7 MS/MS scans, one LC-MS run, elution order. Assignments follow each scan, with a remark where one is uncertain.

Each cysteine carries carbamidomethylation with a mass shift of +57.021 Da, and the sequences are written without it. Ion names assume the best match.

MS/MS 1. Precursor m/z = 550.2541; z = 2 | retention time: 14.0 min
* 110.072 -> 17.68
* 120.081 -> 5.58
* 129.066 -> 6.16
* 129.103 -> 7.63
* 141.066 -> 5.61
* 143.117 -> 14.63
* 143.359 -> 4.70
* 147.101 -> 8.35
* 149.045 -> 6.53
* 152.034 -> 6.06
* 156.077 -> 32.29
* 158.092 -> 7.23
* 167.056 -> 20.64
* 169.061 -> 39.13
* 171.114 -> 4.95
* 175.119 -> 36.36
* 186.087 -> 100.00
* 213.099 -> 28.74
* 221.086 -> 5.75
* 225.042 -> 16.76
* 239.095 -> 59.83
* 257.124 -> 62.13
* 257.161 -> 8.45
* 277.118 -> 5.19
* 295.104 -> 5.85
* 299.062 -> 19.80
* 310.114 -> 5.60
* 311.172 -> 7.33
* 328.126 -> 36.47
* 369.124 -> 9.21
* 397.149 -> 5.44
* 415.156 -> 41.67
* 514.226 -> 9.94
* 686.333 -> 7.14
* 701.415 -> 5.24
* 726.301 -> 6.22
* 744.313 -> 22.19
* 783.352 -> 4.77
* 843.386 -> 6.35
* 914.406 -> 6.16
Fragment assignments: b2 186.087; b3 257.124; y4 415.156; b2-17 169.061; y3 328.126; y1 156.077; y2 213.099; y7 744.313; imm H 110.072; int(AV-28) 143.117; y5 514.226; a2 158.092; y8 843.386; y7-18 726.301; y3-18 310.114; y4-18 397.149; int(AV) 171.114
Sequence: GQAVTEVSN[+0.9840]GH
Certainty: very high
Other possibilities: nothing close

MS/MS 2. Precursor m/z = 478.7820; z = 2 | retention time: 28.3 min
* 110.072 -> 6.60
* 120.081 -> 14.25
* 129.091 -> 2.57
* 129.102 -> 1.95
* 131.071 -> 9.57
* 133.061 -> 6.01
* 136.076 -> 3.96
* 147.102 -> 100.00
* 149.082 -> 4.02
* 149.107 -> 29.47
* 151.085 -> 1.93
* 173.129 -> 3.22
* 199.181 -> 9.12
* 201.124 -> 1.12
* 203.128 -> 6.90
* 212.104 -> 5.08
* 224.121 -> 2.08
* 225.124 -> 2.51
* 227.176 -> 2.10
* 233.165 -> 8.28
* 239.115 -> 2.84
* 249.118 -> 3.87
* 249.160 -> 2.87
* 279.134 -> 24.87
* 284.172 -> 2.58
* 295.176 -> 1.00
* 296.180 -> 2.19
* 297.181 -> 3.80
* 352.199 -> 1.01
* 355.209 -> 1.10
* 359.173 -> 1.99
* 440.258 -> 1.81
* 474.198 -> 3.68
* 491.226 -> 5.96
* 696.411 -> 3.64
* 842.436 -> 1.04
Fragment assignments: imm F 120.081; a2 233.165; imm H 110.072; y6 696.411; y2 284.172; y1-18 129.102; y3 355.209
Sequence: FIEVIAHK
Certainty: low
Other possibilities: nothing close

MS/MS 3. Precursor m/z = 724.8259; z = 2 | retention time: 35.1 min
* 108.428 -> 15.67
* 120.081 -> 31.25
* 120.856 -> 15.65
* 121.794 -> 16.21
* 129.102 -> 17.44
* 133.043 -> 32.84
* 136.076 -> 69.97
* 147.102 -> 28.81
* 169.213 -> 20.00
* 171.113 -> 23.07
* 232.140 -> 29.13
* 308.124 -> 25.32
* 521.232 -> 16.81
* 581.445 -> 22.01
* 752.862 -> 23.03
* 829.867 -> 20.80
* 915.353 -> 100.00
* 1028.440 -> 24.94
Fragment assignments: y8 915.353; imm Y 136.076; imm C(cam) 133.043; y2 232.140; b3 308.124; y9 1028.440
Sequence: YGSLLASCSYDGR
Certainty: moderate
Other possibilities: nothing close

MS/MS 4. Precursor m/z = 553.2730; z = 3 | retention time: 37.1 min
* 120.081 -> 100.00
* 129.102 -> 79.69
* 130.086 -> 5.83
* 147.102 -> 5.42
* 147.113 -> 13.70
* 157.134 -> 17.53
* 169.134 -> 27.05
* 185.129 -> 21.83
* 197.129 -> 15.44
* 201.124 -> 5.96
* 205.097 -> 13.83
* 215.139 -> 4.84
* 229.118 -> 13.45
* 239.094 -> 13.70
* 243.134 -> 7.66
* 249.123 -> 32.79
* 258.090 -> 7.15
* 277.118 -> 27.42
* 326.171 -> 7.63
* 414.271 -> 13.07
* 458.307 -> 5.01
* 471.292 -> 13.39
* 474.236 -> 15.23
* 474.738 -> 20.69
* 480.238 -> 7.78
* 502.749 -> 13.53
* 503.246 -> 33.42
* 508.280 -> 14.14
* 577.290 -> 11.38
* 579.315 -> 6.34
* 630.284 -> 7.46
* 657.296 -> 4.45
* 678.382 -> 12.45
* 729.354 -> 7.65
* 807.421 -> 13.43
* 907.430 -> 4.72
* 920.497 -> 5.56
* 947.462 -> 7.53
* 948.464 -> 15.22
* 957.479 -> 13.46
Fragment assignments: imm F 120.081; y1-18 129.102; a2 249.123; b2 277.118; y1 147.113; y11^2+ 577.290; y7 729.354; int(VEP) 326.171; y6 630.284; y1-17 130.086
Sequence: FEVEPVEVVSHDGSK
Certainty: high
Other possibilities: nothing close

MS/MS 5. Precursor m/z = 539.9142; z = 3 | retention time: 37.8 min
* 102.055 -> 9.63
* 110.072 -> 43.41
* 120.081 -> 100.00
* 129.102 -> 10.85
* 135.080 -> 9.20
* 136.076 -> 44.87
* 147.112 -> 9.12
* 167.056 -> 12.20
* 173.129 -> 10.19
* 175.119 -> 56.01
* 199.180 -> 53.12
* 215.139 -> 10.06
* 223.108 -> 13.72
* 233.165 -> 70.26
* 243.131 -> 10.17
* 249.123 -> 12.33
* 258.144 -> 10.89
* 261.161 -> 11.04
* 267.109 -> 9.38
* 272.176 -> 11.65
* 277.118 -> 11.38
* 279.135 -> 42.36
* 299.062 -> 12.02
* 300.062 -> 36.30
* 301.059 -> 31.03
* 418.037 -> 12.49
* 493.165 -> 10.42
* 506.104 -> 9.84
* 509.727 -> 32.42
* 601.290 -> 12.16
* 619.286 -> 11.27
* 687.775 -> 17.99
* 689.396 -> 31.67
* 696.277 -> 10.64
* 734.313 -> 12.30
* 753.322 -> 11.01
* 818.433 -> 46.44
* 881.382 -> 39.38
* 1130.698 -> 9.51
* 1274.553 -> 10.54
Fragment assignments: imm F 120.081; y1 175.119; a2 199.180; imm H 110.072; y7 881.382; y8^2+ 509.727; y11-17^2+ 687.775; y6 734.313; y5 619.286; y11^2+ 696.277; int(LE) 243.131; int(LE-28) 215.139; imm E 102.055
Sequence: LLEDEHFDGNSWR
Certainty: very high
Other possibilities: nothing close

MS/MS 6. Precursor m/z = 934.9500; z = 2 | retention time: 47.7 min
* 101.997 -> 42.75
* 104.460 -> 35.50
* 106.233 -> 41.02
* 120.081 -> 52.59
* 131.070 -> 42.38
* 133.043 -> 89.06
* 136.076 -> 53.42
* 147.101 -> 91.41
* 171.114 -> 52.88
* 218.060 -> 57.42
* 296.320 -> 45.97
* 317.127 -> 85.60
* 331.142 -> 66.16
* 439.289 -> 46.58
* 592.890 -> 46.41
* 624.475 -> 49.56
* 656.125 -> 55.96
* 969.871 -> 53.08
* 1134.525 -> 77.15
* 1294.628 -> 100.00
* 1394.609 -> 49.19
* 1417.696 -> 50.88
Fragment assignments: nothing assigned
Sequence: unknown

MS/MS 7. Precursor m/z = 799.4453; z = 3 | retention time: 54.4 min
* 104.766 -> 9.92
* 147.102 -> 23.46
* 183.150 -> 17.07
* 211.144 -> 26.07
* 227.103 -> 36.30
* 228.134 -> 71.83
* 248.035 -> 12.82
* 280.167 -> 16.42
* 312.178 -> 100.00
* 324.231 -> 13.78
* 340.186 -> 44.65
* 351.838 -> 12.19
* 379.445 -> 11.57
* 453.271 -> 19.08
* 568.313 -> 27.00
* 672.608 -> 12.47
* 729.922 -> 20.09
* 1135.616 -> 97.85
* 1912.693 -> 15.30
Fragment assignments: y2 312.178; y10 1135.616; b2 228.134; int(PEL) 340.186; int(EP) 227.103; y10^2+ 568.313; int(PL) 211.144; y13^2+ 729.922; int(PELL) 453.271; int(PL-28) 183.150
Sequence: LNEPELLEPLIPSILANLDHR
Certainty: low
Other possibilities: nothing close

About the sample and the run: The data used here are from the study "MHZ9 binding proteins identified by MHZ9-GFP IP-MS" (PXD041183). The origin of the sample is Oryza sativa. Sample details: material: etiolated seedlings; treatment: ethylene; dose: 10 μL/L; time: 8 h ethylene, 2-day-old seedlings; extract: GFP-Trap immunoprecipitation. Digestion protease: trypsin. Instrument used: Q Exactive.